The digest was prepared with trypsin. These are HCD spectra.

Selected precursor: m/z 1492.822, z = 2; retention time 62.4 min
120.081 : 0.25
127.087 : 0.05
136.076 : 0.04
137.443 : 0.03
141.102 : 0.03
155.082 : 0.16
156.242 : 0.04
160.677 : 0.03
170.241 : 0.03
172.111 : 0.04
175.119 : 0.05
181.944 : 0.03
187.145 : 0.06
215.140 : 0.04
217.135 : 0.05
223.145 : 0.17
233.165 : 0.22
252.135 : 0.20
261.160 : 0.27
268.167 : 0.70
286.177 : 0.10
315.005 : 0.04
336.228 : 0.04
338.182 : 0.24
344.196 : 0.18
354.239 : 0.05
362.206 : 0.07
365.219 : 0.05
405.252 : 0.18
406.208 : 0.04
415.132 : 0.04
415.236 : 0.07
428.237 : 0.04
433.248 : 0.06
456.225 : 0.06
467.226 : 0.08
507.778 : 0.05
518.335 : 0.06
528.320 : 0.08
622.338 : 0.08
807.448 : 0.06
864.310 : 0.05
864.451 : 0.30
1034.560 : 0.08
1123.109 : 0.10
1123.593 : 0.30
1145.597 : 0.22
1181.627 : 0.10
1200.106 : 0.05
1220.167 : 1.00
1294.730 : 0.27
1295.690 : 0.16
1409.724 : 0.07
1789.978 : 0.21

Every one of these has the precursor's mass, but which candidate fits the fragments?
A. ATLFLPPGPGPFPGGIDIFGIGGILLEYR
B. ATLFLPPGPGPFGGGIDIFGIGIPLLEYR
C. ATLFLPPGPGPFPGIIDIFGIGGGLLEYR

Answer: C
Matched b and y ions stand at 8 for A, 8 for B and 14 for C.

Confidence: 0.99
Ions assigned: 120.081: imm(F); 136.076: imm(Y); 155.082: b2-H2O; 175.119: y1; 187.145: int(TL-CO); 215.140: int(TL); 233.165: int(LF-CO); 252.135: int(PPG); 261.160: int(LF); 268.167: b3-H2O; 286.177: b3; 338.182: y2; 344.196: int(TLF-H2O); 362.206: int(TLF); 365.219: int(LPPG); 405.252: a4; 406.208: int(PPGPG); 415.236: b4-H2O; 433.248: b4; 467.226: y3; 528.320: b5-H2O; 807.448: y7; 864.451: y8; 1034.560: y10; 1123.109: y22^2; 1181.627: y11; 1220.167: y24^2; 1294.730: y12; 1409.724: y13; 1789.978: y17